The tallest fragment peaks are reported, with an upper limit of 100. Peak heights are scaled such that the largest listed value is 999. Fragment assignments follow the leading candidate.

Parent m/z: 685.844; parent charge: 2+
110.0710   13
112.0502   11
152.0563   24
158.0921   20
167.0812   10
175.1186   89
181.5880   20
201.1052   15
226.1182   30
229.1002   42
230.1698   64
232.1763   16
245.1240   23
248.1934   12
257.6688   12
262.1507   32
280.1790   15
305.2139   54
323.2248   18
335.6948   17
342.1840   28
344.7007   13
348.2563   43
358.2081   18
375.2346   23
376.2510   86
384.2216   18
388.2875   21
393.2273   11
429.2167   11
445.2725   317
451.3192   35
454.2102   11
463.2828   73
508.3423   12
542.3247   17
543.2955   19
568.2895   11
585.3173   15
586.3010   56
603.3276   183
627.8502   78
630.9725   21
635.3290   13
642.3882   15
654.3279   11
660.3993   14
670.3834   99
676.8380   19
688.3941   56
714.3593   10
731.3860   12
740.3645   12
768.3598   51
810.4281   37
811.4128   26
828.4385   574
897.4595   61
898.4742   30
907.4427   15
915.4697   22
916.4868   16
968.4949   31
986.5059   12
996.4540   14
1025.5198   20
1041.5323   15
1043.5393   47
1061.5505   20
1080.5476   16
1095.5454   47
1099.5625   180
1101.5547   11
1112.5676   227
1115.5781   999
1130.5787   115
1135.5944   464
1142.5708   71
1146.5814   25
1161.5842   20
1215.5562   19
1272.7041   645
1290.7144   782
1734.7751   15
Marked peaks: y1 at 175.12, y2 at 262.15, y3 at 375.23, y5 at 603.33, y6 at 731.39, y7 at 828.44, b1 at 376.25, b4 at 768.36, b6 at 996.45, y1-17 at 158.09, y2-17 at 245.12, y3-17 at 358.21, y5-18 at 585.32, y5-17 at 586.30, y6-17 at 714.36, y7-18 at 810.43, y7-17 at 811.41, y8-98 at 897.46, b2-98 at 445.27, b3-98 at 542.32, b4-98 at 670.38, b6-98 at 898.47, a1 at 348.26, a4 at 740.36, prec-18(2+) at 676.84, internal PMI at 342.18, internal PMIS at 429.22, internal PQPM at 454.21, internal PQPMIS at 654.33, intact tag at 305.21
Peptide call: (+304.21)-AS(+79.97)PQPMISR
Estimated probability: 0.99
Monoisotopic mass: 1369.6750 Da; Explained intensity: 30%; Order taken from the database: P5-M6

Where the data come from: Sampled organism(s): Mus musculus. Conditions of this sample: material: chondrocytes; extract: phosphopeptide enriched (Fe-NTA); fraction: 03. Digestion enzyme: trypsin. Instrument | Orbitrap Fusion Lumos.